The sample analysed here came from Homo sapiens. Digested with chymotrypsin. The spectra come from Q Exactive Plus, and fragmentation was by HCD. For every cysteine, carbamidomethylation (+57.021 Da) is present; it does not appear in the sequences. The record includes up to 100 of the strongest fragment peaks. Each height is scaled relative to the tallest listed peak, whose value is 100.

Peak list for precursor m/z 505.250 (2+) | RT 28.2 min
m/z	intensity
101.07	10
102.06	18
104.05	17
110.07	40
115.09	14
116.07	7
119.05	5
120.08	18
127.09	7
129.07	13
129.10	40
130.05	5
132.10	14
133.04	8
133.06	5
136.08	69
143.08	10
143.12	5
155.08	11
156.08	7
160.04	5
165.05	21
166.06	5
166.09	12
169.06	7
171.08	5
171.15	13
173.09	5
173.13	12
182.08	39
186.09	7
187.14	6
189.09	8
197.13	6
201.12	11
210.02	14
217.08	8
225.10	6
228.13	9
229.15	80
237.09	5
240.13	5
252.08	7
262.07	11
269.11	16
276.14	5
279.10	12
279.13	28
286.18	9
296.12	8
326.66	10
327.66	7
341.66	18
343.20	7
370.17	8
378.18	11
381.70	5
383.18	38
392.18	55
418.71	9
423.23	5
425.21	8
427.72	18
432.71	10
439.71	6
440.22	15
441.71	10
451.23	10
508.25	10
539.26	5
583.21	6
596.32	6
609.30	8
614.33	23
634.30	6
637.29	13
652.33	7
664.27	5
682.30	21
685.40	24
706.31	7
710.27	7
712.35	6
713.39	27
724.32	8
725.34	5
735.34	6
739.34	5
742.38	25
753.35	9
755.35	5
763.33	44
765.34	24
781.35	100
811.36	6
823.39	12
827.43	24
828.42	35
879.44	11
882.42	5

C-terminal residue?
The residue is leucine or isoleucine (L/I).

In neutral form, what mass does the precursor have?
1008.485 Da, found by subtracting 1.00728 from the m/z and multiplying the difference by 2.

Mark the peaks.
[(781.35, "b8+"), (229.15, "y2+"), (763.33, "b8-H2O+"), (110.07, "immonium H"), (102.06, "immonium E"), (132.10, "y1+"), (637.29, "b6+"), (171.15, "a2+"), (451.23, "b4+"), (508.25, "b5+"), (286.18, "y3+"), (753.35, "a8+"), (724.32, "b7+"), (609.30, "a6+"), (706.31, "b7-H2O+"), (811.36, "y8+"), (439.71, "b9++"), (423.23, "a4+")]

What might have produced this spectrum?
VVDHGESGPL 0.99

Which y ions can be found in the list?
y1, y2, y3 and y8.

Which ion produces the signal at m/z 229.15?
Ion: y2+. m/z: 229.15. Corresponds to the last 2 residues (PL), charge 1+.

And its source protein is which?
Protein transport protein Sec24C (SEC24C, P53992), residues 414 to 423.